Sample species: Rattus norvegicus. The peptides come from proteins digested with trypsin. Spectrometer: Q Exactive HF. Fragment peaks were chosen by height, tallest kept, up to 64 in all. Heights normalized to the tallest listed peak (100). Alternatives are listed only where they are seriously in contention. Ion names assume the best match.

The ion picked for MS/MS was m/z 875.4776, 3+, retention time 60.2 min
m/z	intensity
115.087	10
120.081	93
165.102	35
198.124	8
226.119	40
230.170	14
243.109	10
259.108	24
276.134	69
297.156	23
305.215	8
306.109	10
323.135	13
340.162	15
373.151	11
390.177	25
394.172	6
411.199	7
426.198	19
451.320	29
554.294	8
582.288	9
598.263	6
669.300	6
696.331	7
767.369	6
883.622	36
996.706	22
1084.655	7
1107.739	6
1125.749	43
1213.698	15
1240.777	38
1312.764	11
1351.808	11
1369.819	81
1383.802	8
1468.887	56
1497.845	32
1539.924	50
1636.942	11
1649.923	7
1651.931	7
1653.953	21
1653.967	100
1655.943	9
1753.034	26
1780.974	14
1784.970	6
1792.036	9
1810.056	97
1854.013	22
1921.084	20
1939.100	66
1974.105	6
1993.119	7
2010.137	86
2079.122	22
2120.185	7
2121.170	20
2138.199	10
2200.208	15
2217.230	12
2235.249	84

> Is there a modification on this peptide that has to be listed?
Yes, the peptide carries a TMTpro tag on K17 and a TMTpro tag on K18.

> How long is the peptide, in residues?
18 amino acid residues.

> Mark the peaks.
1653.967 y9 | 1810.056 y11 | 120.081 immonium F | 2010.137 y13 | 2235.249 y15 | 1369.819 y6 | 276.134 b2 | 1939.100 y12 | 1468.887 y7 | 1539.924 y8 | 1125.749 y4 | 226.119 int. PQ | 1240.777 y5 | 883.622 y2 | 451.320 y1 | 1753.034 y10 | 390.177 b3 | 259.108 b2-NH3 | 297.156 int. PQA | 996.706 y3 | 2121.170 y14-NH3 | 1921.084 y12-H2O | 426.198 int. PQAE | 340.162 int. QNP | 2217.230 y15-H2O | 373.151 b3-NH3 | 1636.942 y9-NH3 | 1351.808 y6-H2O | 243.109 int. QN | 2138.199 y14 | 582.288 int. PQAEGV | 1792.036 y11-H2O | 198.124 int. PQ-CO | 305.215 whole tag | 1993.119 y13-NH3 | 2120.185 y14-H2O | 411.199 int. NPQA | 1107.739 y4-H2O | 598.263 b5-NH3 | 669.300 b6-NH3

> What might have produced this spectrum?
FQNPQAEGVNAVEDEIK[TMTpro]K[TMTpro]
Chance of being right: 0.99
Close rivals: none in contention

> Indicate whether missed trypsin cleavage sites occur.
1 missed: after K17.